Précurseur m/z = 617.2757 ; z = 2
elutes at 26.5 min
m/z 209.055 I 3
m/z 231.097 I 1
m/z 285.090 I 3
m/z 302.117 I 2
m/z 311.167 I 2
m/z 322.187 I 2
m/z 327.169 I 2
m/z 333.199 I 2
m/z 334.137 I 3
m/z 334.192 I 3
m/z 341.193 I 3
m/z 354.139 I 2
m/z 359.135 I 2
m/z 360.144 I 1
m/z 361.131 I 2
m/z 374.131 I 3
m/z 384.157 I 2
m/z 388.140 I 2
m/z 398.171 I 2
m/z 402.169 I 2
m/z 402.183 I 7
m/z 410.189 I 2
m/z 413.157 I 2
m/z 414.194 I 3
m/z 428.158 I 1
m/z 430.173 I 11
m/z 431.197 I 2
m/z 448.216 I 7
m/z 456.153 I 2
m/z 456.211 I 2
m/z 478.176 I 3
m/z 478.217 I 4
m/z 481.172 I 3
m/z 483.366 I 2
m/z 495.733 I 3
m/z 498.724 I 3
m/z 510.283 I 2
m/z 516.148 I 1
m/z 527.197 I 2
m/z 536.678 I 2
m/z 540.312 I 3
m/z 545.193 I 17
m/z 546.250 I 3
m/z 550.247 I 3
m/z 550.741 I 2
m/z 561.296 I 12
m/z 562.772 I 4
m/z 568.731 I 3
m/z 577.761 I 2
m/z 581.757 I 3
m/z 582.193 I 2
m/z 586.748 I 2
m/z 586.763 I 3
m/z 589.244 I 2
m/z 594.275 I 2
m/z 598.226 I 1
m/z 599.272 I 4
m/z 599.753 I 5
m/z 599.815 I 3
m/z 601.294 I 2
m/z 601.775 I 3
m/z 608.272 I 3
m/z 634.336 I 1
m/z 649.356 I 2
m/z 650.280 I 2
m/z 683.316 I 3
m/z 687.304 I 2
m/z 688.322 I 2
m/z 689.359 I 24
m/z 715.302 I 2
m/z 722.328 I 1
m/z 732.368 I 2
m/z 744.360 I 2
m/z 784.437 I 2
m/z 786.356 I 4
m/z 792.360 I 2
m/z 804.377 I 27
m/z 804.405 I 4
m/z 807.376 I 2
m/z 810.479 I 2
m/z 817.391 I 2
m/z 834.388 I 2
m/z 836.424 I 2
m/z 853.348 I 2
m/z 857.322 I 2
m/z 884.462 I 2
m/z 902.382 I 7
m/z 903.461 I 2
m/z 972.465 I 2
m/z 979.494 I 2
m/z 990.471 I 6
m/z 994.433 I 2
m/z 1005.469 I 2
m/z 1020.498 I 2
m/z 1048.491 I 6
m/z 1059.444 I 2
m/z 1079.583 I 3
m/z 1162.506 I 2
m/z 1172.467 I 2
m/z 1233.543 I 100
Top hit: AN(+0.98)GWDAGLDTGR [firm, 98%]
Modifications: deamidation on N2
Theoretical neutral mass: 1232.5422 Da
Mass error: -4.3 ppm
Matched intensity: 55%
Protein: Porin (CCNA_02982, A0A0H3CBY4)
Protein positions: 331-342
Residues whose order the peaks leave open: N2-G3, A6-G7, D9-G11
Annotated peaks: 359.135 -> internal N(+0.98)GW | 430.173 -> b4 | 448.216 -> y4 | 495.733 -> y9++ | 527.197 -> b5-H2O | 545.193 -> b5 | 561.296 -> y5 | 581.757 -> y11++ | 598.226 -> b6-H2O | 601.294 -> y6-NH3 | 608.272 -> prec-H2O++ | 689.359 -> y7 | 786.356 -> b8 | 804.377 -> y8 | 972.465 -> y9-H2O | 990.471 -> y9 | 1059.444 -> b11 | 1162.506 -> y11 | 1233.543 -> prec

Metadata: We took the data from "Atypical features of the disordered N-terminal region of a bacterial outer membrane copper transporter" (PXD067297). The sample is from Caulobacter vibrioides NA1000. The sample: strain: NA1000; medium: PYE. Digested with trypsin. Spectrometer: timsTOF Pro.